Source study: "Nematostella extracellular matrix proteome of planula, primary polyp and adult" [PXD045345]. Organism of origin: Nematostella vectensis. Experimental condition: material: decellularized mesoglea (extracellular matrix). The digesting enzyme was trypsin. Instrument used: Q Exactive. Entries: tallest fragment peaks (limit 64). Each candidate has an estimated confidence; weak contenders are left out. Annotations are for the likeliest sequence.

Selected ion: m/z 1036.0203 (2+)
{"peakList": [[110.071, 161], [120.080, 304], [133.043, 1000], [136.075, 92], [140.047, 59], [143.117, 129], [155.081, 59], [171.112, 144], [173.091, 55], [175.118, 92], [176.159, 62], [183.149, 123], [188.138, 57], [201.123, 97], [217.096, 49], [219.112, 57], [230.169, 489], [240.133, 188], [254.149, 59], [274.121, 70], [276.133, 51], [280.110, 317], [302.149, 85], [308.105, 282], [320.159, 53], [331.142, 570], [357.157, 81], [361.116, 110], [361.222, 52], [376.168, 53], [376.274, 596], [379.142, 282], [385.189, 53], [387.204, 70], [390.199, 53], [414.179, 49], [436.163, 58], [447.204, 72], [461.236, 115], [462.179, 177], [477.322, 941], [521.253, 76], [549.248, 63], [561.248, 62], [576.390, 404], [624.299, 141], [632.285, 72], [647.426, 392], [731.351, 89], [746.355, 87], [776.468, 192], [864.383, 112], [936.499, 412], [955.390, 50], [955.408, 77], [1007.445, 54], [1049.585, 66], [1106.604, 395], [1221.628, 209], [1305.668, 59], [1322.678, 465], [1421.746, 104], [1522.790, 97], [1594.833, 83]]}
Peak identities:
120.08,F immonium
133.04,C(cam) immonium
143.12,a2
155.08,int(AT-H2O)
171.11,b2
173.09,int(AT)
201.12,int(TV)
219.11,int(FA)
230.17,whole tag
274.12,int(LC[+57.0215])
280.11,int(C[+57.0215]F-CO)
302.15,int(FAT-H2O)
308.11,int(C[+57.0215]F)
320.16,int(FAT)
331.14,b3
361.12,int(C[+57.0215]EA)
376.27,y1
379.14,int(C[+57.0215]FA)
477.32,y2
521.25,a5
549.25,b5
576.39,y3
632.29,b6-H2O
647.43,y4
731.35,b7-H2O
776.47,y5
936.50,y6
1049.59,y7
1106.60,y8
1221.63,y9
1322.68,y10
1421.75,y11
1522.79,y12
Possible sequences:
  GLC[+57.0215]FATVTDGLC[+57.0215]EAVTK[+229.1629] 99%
Modified residues: carbamidomethylation on C3, carbamidomethylation on C12 and a TMT 6/10/11-plex tag on K17
Elemental formula: C86[13C]4H148N21[15N]O29S2
Precursor error: -3.3 ppm
Bonds covered: 14 of 16
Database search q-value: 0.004
Protein match: Uncharacterized protein (NEMVEDRAFT_v1g212, A7SBZ1)
Position in protein: 574-590
Protein's organism: Nematostella vectensis
Order taken from the database: G1-L2, F4-A5